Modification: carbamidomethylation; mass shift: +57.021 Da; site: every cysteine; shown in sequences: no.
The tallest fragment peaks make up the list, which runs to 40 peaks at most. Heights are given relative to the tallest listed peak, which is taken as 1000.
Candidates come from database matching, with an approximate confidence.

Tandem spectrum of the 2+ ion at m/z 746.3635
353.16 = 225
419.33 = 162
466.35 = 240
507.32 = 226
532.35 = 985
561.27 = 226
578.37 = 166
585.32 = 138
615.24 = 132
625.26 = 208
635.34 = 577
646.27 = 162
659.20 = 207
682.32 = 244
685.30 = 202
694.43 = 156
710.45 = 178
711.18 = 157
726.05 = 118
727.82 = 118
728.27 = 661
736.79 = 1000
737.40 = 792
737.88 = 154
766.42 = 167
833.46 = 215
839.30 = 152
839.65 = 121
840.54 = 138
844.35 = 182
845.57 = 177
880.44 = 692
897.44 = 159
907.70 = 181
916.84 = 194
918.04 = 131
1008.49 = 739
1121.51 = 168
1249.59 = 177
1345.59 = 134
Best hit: EIGALQNMGACLSK (secure)
Theoretical neutral mass: 1490.7221 Da; Mass error: -6.5 ppm; Matched intensity: 44%; Bonds covered: 9 of 13; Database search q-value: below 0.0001; Organism: Prymnesium parvum; Measured neutral mass: 1490.712 Da; Order taken from the database: E1-I2, G3-A4, C11-S13
Peak identities: y4 507.32 | y5 578.37 | y6 635.34 | y7 766.42 | y8 880.44 | y9 1008.49 | y10 1121.51 | y12 1249.59 | y12++ 625.26 | b13 1345.59 | b4-H2O 353.16 | b5-H2O 466.35 | b9-NH3 897.44 | y5-NH3 or y10++ 561.27 | parent-H2O++ 737.40

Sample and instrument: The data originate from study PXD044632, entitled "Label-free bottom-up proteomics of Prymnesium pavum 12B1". Species sampled: Prymnesium parvum. Recorded for this sample: strain: 12B1; material: lyophilized cell pellet; extract: tryptic peptides (urea/SDS lysate). Peptides were produced with trypsin as the protease. The measurements used Orbitrap Fusion as the mass spectrometer and CID for fragmentation. Fragment m/z values are accurate only to about 0.5.